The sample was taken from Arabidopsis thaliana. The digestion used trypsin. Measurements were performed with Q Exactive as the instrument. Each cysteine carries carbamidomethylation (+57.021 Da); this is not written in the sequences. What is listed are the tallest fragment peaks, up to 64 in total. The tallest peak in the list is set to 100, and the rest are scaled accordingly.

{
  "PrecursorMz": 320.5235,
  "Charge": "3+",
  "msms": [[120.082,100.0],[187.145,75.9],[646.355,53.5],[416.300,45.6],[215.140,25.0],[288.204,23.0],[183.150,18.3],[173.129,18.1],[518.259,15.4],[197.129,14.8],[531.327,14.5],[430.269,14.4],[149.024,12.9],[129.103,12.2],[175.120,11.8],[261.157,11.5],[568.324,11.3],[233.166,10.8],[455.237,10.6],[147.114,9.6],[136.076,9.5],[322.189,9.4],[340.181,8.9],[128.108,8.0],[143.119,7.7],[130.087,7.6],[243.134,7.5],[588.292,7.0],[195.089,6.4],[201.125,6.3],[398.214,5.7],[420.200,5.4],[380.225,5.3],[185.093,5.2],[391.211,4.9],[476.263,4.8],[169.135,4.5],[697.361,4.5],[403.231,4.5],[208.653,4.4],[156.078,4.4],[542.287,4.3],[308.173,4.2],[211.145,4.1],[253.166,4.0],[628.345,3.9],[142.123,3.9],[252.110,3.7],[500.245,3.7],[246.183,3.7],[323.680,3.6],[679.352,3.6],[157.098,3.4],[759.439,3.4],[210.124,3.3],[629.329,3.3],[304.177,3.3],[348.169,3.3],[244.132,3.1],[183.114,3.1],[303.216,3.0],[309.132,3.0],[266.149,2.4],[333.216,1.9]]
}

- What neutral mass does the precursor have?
  958.549 Da, i.e. (m/z − 1.00728) × 3.

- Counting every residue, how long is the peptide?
  8 residues in total.

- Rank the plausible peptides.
  - VTIDDLRK (99%)

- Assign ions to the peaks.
  147.114 [y1 +K] | 303.216 [y2 +R] | 416.300 [y3 +L] | 208.653 [y3++] | 531.327 [y4 +D] | 646.355 [y5 +D] | 323.680 [y5++] | 759.439 [y6 +I] | 380.225 [y6++] | 201.125 [b2 +VT] | 129.103 [y1-H2O] | 130.087 [y1-NH3] | 628.345 [y5-H2O] | 629.329 [y5-NH3] | 183.114 [b2-H2O] | 173.129 [a2] | 500.245 [int DDLR]